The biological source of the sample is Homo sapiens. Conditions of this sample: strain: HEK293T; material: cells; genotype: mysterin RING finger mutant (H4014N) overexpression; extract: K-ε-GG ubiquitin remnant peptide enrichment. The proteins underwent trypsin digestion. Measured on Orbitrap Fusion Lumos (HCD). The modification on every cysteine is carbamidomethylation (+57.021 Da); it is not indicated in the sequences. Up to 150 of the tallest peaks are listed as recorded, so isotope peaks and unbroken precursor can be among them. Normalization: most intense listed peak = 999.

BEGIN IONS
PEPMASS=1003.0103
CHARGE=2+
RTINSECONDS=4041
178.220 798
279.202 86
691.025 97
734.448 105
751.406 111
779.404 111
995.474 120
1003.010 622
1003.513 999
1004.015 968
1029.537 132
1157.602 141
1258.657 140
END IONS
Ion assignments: 779.404 = y6; 1029.537 = y8; 1157.602 = y9; 1258.657 = y10; 1003.010 = parent^2; 1003.513 = parent^2+i; 1004.015 = parent^2+2i
Match: VFEEK(+114.04)TQHLQELFSR
P(correct): 0.90
Chemical formula: C89H137N25O28
Mass error: -0.2 ppm
Protein: Probable ATP-dependent RNA helicase DDX20 (DDX20, Q9UHI6)
Organism: Homo sapiens